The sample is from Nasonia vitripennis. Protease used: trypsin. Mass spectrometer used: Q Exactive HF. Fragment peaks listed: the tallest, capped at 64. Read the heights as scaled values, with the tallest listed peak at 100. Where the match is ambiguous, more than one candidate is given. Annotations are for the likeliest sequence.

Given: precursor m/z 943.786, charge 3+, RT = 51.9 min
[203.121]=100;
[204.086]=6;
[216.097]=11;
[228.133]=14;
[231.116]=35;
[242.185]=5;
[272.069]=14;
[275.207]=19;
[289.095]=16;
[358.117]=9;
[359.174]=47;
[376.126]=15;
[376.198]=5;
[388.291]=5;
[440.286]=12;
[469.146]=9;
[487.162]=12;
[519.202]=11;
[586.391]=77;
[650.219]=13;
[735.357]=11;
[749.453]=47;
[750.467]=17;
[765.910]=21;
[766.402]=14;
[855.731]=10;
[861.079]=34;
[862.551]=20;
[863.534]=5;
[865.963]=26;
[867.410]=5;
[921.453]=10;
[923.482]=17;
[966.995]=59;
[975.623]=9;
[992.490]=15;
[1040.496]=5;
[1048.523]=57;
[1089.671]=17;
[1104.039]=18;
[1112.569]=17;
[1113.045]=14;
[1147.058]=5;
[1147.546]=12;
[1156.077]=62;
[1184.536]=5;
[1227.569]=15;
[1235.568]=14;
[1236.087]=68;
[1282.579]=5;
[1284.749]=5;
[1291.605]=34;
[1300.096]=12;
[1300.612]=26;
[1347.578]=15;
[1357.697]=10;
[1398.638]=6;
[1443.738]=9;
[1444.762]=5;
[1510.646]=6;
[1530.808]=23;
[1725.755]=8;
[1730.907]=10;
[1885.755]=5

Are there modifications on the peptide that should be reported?
Yes, the following: carbamidomethylation on C4 and carbamidomethylation on C13.

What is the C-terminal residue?
Lysine, symbol K.

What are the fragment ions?
m/z 203.121: a2
m/z 216.097: int(SQ)
m/z 228.133: int(VQ)
m/z 231.116: b2
m/z 242.185: int(LK)
m/z 275.207: y2
m/z 289.095: int(QC(+57.02))
m/z 358.117: int(QC(+57.02)S-18)
m/z 359.174: b3
m/z 376.126: int(QC(+57.02)S)
m/z 388.291: y3
m/z 440.286: int(PTLK)
m/z 519.202: b4
m/z 586.391: y5
m/z 749.453: y6
m/z 765.910: y13^2
m/z 862.551: y7
m/z 865.963: y15^2
m/z 923.482: y16^2
m/z 966.995: y17^2
m/z 975.623: y8
m/z 1048.523: y18^2
m/z 1089.671: y9
m/z 1104.039: y19-17^2
m/z 1112.569: y19^2
m/z 1147.058: y20-18^2
m/z 1147.546: y20-17^2
m/z 1156.077: y20^2
m/z 1227.569: y21-17^2
m/z 1236.087: y21^2
m/z 1291.605: y22-17^2
m/z 1530.808: y13
m/z 1730.907: y15

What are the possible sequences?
{"MVQC(+57.02)SQYSDSISC(+57.02)GHNIIYPTLKK": 0.99}

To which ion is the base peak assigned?
The peak at m/z 203.121 comes from a2, that is, the first 2 residues (MV), charge 1+, minus CO.

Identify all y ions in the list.
y2, y3, y5, y6, y7, y8, y9, y13, y15, y16, y17, y18, y19, y20 and y21.

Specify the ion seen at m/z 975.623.
m/z 975.623 is labelled y8, which refers to the last 8 residues (IIYPTLKK), charge 1+.